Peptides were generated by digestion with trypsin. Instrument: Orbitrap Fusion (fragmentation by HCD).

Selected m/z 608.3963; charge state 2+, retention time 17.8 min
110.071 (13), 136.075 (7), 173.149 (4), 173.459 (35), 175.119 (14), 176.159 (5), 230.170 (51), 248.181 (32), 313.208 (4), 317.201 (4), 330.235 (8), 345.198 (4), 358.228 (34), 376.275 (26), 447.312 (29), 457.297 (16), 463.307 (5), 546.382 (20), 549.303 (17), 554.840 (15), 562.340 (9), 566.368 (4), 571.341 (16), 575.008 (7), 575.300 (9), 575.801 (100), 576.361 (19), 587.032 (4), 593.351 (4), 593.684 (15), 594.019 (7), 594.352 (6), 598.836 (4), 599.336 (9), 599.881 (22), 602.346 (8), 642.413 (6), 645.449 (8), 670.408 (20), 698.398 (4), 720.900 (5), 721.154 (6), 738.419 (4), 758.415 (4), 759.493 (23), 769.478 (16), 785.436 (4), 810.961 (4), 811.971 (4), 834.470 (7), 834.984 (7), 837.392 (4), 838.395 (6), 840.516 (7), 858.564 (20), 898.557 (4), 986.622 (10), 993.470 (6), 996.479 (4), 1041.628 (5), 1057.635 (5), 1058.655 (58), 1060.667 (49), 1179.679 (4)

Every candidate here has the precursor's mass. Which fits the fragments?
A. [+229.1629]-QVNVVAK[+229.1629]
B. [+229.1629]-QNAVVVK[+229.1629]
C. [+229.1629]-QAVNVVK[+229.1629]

Best fit: A
Count the b and y ions that match: 12 for A, 4 for B and 4 for C.

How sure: 99%
Ions assigned:
* 376.275 = y(1)
* 447.312 = y(2)
* 546.382 = y(3)
* 645.449 = y(4)
* 759.493 = y(5)
* 858.564 = y(6)
* 358.228 = b(1)
* 457.297 = b(2)
* 571.341 = b(3)
* 670.408 = b(4)
* 769.478 = b(5)
* 840.516 = b(6)
* 330.235 = a(1)
* 642.413 = a(4)
* 599.881 = p-NH3++
* 230.170 = tag ion